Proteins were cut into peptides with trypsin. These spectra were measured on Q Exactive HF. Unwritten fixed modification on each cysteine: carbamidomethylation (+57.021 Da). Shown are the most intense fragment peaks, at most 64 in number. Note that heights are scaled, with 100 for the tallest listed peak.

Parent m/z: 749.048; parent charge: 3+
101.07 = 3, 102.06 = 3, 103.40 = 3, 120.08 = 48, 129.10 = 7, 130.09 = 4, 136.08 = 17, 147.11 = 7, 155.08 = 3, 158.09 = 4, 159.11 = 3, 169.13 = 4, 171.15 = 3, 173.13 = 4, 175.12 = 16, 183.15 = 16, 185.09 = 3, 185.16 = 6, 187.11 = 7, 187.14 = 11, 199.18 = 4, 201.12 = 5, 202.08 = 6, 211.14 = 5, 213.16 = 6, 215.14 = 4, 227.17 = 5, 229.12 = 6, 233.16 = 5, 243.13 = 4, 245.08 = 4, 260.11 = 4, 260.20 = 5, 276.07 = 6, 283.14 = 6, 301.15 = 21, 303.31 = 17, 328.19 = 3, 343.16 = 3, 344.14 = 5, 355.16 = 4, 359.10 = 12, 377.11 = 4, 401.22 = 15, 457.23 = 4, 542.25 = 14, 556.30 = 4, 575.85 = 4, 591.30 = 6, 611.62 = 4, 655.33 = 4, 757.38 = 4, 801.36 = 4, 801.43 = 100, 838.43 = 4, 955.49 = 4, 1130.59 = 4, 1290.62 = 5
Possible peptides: {"NSVIDEVVVCDTIPLSDEIK": 0.90}
Modified residues: only the fixed ones
Chemical formula: C96H161N23O36S
Share of listed intensity explained: 49%
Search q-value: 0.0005
Labelled peaks:
147.11	y1 +K
260.20	y2 +I
591.30	y5 +SDE
801.43	y7 +PL
401.22	y7 2+
1130.59	y10 +DTI
1290.62	y11 +C
202.08	b2 +NS
301.15	b3 +V
757.38	b7
129.10	y1-H2O
130.09	y1-NH3
283.14	b3-H2O
838.43	b8-H2O
328.19	internal-VID
344.14	internal-DEV
359.10	internal-CDT-H2O
377.11	internal-CDT
457.23	internal-VIDE
542.25	internal-PLSDE
655.33	internal-PLSDEI
102.06	immonium E